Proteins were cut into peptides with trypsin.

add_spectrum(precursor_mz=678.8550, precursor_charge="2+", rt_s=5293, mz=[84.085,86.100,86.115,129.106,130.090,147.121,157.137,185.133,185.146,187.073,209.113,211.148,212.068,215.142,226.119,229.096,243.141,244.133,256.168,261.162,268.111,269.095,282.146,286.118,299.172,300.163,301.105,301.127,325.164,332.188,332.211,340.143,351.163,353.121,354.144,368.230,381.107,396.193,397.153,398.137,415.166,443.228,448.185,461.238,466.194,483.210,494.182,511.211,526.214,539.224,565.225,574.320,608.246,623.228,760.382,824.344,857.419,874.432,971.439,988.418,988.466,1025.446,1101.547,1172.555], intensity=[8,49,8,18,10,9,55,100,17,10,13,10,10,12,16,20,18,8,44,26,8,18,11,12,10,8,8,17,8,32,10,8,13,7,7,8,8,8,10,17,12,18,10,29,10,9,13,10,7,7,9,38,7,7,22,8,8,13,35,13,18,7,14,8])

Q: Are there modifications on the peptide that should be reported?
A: Nope.

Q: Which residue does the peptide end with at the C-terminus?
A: K (lysine).

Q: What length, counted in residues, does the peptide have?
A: Length: 13 residues.

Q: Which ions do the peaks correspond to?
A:
| m/z | ion |
|---|---|
| 157.137 | a2 |
| 244.133 | y2-NH3 |
| 256.168 | b3 |
| 299.172 | int(ALN) |
| 332.188 | y3 |
| 443.228 | y4-H2O |
| 461.238 | y4 |
| 574.320 | y5 |
| 760.382 | y7 |
| 874.432 | y8 |
| 971.439 | y9-NH3 |
| 988.466 | y9 |
| 1101.547 | y10 |

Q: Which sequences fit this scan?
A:
1. ALALNNGEIEANK 0.98

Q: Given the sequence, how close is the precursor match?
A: Theoretical m/z 678.8595; mass error -6.7 ppm.

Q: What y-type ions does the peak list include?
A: y3, y4, y5, y7, y8, y9 and y10.

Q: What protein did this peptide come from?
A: Adenosine deaminase (HP_0267, O25046, Helicobacter pylori), residues 357 to 369.

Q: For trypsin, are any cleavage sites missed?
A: Zero.